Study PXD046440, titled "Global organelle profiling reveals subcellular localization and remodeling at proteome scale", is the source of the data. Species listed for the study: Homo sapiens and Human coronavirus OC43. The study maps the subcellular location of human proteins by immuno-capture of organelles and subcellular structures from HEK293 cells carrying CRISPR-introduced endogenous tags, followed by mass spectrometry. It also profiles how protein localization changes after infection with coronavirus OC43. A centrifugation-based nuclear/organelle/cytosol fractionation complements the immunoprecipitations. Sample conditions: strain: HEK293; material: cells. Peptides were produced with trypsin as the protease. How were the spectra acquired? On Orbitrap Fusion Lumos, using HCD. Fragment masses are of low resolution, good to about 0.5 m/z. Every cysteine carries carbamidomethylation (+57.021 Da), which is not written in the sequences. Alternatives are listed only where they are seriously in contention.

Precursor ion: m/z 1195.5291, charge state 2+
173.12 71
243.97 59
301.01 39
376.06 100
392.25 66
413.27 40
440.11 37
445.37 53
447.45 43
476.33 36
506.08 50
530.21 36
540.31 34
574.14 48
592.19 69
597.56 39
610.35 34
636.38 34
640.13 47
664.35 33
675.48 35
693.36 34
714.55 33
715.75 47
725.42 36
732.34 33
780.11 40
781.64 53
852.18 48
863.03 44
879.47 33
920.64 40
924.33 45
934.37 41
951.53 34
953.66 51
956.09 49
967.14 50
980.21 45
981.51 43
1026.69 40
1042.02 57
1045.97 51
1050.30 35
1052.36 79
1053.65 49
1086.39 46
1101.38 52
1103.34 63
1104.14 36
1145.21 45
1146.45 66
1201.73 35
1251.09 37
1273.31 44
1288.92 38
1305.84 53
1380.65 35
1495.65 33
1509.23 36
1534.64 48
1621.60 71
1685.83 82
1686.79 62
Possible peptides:
#1 SIEDFISCLDSAAEACDIM[Oxidation]VK (high)
Mods: oxidation on M19
Mass error: -2.1 ppm
Intensity explained: 20%
Backbone bonds with an ion: 6 of 20
Protein match: E3 UFM1-protein ligase 1 (UFL1, O94874)
Location: 634-654
Organism: Homo sapiens
Order not fixed by the main ion series: S1-F5, S7-A12, A15-D17, I18-K21
Peak identities:
173.12 71 a2
243.97 59 unknown
301.01 39 unknown
376.06 100 unknown
392.25 66 unknown
413.27 40 unknown
440.11 37 unknown
445.37 53 unknown
447.45 43 unknown
476.33 36 unknown
506.08 50 y4
530.21 36 unknown
540.31 34 unknown
574.14 48 b5-H2O
592.19 69 b5
597.56 39 unknown
610.35 34 unknown
636.38 34 unknown
640.13 47 unknown
664.35 33 unknown
675.48 35 unknown
693.36 34 unknown
714.55 33 unknown
715.75 47 unknown
725.42 36 unknown
732.34 33 unknown
780.11 40 unknown
781.64 53 unknown
852.18 48 y7
863.03 44 unknown
879.47 33 unknown
920.64 40 unknown
924.33 45 unknown
934.37 41 b8-H2O
951.53 34 unknown
953.66 51 unknown
956.09 49 unknown
967.14 50 unknown
980.21 45 unknown
981.51 43 y8
1026.69 40 unknown
1042.02 57 unknown
1045.97 51 unknown
1050.30 35 unknown
1052.36 79 y9
1053.65 49 unknown
1086.39 46 unknown
1101.38 52 unknown
1103.34 63 unknown
1104.14 36 unknown
1145.21 45 unknown
1146.45 66 unknown
1201.73 35 unknown
1251.09 37 unknown
1273.31 44 unknown
1288.92 38 unknown
1305.84 53 unknown
1380.65 35 unknown
1495.65 33 unknown
1509.23 36 unknown
1534.64 48 unknown
1621.60 71 unknown
1685.83 82 y15
1686.79 62 y15 isotope